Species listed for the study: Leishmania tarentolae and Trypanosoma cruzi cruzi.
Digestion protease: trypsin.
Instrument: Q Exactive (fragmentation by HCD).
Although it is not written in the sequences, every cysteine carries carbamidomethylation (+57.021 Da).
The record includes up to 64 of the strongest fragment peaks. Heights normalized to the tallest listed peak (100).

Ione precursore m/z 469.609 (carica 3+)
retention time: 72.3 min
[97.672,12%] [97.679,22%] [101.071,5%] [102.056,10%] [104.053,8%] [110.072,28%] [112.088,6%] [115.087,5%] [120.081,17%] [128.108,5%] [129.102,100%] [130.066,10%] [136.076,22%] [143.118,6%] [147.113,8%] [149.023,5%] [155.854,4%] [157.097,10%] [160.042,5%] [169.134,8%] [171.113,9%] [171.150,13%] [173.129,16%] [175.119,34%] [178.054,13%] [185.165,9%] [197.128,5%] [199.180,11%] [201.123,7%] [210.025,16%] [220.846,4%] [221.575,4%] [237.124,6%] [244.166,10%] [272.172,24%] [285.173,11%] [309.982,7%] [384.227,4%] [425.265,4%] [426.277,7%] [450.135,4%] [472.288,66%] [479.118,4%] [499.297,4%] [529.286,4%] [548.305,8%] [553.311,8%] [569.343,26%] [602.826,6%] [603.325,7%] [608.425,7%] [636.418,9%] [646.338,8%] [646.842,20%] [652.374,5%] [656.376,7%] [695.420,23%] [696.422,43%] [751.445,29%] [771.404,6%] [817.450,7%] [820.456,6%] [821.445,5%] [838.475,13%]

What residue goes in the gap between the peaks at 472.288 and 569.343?
Measured gap 97.055 versus residue mass 97.053: a match to proline (P).

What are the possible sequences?
VVRAPLDSPPSLR
Est. probability: 0.99
Competing matches: -

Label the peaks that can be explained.
112.088: immonium R-NH3
171.150: a2
175.119: y1
285.173: y5++
426.277: b4
472.288: y4
569.343: y5
608.425: a6
636.418: b6
656.376: y6
751.445: b7
771.404: y7
820.456: b8-H2O
821.445: b8-NH3
838.475: b8

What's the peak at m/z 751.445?
The ion observed at m/z 751.445 is b7. It represents the first 7 residues (VVRAPLD), charge 1+.

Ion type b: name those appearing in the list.
b4, b6, b7 and b8.